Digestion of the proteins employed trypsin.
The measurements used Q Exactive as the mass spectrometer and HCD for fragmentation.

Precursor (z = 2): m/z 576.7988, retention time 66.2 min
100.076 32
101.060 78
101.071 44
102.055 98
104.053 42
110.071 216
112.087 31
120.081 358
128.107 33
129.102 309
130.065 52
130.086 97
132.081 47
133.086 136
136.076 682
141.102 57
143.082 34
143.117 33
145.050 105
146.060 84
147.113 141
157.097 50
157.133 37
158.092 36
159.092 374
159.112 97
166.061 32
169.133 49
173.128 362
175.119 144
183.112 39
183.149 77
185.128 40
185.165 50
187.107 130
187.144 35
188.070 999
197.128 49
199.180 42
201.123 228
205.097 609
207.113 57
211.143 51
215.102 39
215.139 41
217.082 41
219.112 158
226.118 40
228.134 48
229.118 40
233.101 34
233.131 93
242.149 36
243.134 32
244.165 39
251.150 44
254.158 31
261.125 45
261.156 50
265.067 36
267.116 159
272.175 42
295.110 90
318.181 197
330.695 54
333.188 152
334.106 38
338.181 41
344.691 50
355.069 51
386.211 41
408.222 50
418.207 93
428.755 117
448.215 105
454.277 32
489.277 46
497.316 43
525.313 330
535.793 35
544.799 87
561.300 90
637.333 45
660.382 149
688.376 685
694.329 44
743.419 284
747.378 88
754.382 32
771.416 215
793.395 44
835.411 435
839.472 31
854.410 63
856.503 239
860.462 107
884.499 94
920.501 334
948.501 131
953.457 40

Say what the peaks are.
205.097 (y1); 318.181 (y2); 254.158 (b2); 454.277 (b4); 525.313 (b5); 688.376 (b6); 344.691 (b6^2); 835.411 (b7); 418.207 (b7^2); 948.501 (b8); 771.416 (b7-CH4SO); 884.499 (b8-CH4SO); 497.316 (a5); 660.382 (a6); 920.501 (a8); 544.799 (prec-CH4SO^2); 104.053 (immonium M); 112.087 (immonium R-NH3); 136.076 (immonium Y); 159.092 (immonium W)

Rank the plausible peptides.
RPLSAYM(ox)LW (prob. 99%)